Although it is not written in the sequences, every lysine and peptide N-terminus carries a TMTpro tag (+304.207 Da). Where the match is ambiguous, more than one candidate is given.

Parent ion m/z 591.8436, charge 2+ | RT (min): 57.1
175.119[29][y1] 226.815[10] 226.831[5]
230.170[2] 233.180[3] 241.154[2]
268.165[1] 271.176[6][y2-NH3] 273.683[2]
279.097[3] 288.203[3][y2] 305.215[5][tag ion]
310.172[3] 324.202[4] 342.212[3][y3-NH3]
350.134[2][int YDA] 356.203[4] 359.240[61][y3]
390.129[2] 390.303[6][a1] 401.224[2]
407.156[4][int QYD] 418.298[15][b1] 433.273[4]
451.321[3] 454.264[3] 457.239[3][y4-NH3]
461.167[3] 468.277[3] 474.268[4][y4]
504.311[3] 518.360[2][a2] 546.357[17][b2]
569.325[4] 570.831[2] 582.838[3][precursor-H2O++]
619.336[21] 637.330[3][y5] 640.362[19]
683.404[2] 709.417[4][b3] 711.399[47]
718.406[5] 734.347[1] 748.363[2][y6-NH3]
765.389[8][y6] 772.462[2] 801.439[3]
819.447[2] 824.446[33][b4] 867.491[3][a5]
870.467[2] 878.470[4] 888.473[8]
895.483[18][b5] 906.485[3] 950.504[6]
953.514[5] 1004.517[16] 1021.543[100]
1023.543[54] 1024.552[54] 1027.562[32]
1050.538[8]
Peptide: LQYDALR, high
Mods: only the fixed ones
Formula: C47[13C]7H88N12[15N]2O15
Theoretical neutral mass: 1181.6729 Da
Share of listed intensity explained: 34%
Bond coverage: 6 of 6
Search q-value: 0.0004
Measured neutral mass: 1181.673 Da
Order not shown by the fragments: none

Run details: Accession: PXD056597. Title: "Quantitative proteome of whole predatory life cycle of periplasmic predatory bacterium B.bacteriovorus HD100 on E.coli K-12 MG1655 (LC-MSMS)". Sample source (organism): Bdellovibrio bacteriovorus HD100. Sample conditions: strain: HD100 and K-12 MG1655; material: cell pellet; genotype: wild type; medium: Ca/HEPES buffer. The proteins had been digested by trypsin. The instrument used was Orbitrap Fusion Lumos.